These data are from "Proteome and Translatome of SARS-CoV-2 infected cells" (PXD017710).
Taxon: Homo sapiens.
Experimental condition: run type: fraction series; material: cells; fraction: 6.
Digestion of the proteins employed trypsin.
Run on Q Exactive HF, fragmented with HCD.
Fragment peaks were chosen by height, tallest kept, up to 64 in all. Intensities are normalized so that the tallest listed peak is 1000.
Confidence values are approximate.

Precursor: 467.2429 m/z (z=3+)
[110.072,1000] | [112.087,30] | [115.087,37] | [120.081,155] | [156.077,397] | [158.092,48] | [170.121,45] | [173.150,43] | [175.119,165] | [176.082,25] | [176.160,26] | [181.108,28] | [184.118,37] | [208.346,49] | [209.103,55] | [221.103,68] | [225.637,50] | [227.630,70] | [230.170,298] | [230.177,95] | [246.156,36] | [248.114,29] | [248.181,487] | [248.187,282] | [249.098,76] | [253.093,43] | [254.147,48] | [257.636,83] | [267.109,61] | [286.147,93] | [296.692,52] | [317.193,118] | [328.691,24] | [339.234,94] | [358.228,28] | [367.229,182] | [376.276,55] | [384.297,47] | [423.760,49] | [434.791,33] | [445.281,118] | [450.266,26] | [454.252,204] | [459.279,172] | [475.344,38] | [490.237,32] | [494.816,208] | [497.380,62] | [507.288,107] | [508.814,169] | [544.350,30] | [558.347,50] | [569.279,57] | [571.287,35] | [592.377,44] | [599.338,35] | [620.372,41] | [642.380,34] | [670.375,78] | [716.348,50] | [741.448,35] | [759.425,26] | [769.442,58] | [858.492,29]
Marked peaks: 175.119 [y1 +R] | 246.156 [y2 +A] | 317.193 [y3 +A] | 454.252 [y4 +H] | 227.630 [y4²⁺] | 569.279 [y5 +D] | 716.348 [y6 +F] | 367.229 [b1 +(+229.16)-H] | 184.118 [b1²⁺] | 257.636 [b2²⁺ +M(+15.99)] | 571.287 [b3 +G] | 286.147 [b3²⁺] | 158.092 [y1-NH3] | 450.266 [b2-CH4SO] | 507.288 [b3-CH4SO] | 620.372 [b4-CH4SO] | 339.234 [a1] | 110.072 [H immonium] | 112.087 [R-NH3 immonium] | 120.081 [F immonium] | 230.170 [tag ion]
Peptide: (+229.16)-HM(+15.99)GLFDHAAR
Estimated confidence: 99%
Alternative assignments: nothing close
Modified residues: a TMT 6/10/11-plex tag on the N-terminus and oxidation on M2; Calculated mass: 1398.7029 Da; Precursor error: +2.8 ppm; Share of listed intensity explained: 46%; Backbone bonds with an ion: 9 of 9; Source protein: Isocitrate dehydrogenase [NAD] subunit alpha, mitochondrial (IDH3A, P50213); Location: 317-326; Protein's organism: Homo sapiens; Neutral mass: 1398.707 Da